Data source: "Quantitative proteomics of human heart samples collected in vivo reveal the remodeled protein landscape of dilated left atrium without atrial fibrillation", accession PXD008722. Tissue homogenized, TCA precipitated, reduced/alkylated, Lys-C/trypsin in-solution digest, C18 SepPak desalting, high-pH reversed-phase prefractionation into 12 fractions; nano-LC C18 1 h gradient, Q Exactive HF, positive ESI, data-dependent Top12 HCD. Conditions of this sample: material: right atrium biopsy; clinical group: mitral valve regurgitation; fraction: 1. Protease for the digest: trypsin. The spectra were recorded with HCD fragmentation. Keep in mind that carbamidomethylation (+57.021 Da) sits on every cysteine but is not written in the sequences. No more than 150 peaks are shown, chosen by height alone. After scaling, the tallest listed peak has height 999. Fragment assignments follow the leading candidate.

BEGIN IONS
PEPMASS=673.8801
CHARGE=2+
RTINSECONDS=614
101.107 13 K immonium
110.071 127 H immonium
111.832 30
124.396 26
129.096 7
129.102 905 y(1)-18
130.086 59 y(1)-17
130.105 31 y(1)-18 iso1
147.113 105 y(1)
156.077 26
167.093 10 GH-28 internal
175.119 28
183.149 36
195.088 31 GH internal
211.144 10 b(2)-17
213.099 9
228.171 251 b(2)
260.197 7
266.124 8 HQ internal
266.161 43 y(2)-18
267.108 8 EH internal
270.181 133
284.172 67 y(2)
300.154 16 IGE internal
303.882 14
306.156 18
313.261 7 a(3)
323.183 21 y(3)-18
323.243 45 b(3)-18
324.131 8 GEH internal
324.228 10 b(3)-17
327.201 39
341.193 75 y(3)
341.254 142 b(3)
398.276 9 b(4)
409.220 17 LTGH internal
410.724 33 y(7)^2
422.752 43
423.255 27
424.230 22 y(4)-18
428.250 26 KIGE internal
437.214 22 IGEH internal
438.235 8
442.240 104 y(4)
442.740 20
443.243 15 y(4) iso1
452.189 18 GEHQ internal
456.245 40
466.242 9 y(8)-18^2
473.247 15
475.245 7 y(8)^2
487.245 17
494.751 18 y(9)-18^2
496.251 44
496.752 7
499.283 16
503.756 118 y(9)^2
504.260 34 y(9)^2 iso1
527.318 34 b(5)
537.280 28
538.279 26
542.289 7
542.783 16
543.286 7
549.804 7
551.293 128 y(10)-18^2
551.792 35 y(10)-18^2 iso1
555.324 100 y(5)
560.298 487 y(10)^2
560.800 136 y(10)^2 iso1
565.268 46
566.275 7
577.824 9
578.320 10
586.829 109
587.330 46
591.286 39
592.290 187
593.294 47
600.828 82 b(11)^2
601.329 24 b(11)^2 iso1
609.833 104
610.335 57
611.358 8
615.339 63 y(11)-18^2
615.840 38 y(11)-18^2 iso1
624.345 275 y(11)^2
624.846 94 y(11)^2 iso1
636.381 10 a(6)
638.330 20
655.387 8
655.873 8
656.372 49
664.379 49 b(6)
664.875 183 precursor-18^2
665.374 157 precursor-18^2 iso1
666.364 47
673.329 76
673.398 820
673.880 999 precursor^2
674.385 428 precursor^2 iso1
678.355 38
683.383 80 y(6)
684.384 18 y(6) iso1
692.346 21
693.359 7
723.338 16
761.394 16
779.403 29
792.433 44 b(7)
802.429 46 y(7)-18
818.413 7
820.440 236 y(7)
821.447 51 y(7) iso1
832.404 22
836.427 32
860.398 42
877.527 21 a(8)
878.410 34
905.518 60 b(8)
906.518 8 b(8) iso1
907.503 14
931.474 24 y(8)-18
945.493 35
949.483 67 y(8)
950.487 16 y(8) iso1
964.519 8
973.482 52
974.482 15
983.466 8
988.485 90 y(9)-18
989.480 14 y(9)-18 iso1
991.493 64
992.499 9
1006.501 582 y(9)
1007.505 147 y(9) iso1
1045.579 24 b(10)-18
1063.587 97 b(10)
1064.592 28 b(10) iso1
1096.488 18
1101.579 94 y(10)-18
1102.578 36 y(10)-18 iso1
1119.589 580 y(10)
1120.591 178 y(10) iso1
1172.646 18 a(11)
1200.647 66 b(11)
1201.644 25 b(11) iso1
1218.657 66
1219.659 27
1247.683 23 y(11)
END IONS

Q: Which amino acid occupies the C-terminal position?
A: That is lysine (K).

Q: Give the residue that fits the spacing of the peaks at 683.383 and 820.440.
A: Here the gap is 137.057, a match for histidine (H) with its residue mass of 137.059.

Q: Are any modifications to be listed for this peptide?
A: Negative.

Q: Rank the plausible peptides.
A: {"VKIGEHQLTGHK": "99%"}